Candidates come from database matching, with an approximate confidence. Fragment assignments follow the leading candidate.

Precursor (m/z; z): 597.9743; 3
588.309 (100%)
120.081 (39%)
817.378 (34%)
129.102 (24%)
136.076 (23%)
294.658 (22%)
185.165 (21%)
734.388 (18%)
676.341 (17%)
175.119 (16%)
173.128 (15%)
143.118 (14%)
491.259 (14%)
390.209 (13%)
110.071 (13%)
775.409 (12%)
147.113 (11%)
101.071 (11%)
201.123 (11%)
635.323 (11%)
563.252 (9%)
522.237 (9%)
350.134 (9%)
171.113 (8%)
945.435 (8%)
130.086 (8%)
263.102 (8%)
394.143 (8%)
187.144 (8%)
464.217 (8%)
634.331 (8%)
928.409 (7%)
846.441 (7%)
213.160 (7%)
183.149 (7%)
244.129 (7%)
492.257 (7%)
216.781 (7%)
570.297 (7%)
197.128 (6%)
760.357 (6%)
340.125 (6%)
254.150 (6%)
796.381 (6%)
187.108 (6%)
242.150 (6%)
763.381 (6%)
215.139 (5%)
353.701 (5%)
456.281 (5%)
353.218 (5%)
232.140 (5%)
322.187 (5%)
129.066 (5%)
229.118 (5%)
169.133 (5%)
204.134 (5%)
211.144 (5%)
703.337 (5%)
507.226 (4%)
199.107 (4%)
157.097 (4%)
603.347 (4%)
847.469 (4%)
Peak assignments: immonium Q (101.071), immonium F (120.081), internal PT-CO (171.113), y1 (175.119), a2 (185.165), internal PT (199.107), b2 (213.160), y2 (232.140), internal IQ (242.150), internal KD (244.129), internal DF (263.102), y6^2 (294.658), y4 (390.209), internal DFM (394.143), b4 (456.281), y10-H2O^2 (464.217), y5 (491.259), internal DFMI (507.226), internal KDFM (522.237), y6-H2O (570.297), y6 (588.309), b5 (603.347), y7 (703.337), b6 (734.388), y8 (760.357), y9 (817.378), b7 (847.469), y10-NH3 (928.409), y10 (945.435)
Suggested sequence: VIKDFMIQGGDPTGTGR
Probability: 0.99
Elemental formula: C77H126N22O25S
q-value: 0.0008
Residues the ladder does not order: V1-I2, K3-D4, G14-T15

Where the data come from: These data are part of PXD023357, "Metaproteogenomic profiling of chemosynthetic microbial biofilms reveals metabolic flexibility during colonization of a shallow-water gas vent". Experimental condition: organism: microbial mat metagenome (Epsilon- and Gammaproteobacteria); material: filamentous microbial biofilm; setting: shallow-water marine gas vent, about 3 m depth; extract: total protein, Laemmli buffer and urea, in-gel trypsin digest; method: label-free nanoLC-MS/MS, C18, Q Exactive HF, data-dependent acquisition. Enzymatic digestion was performed using trypsin.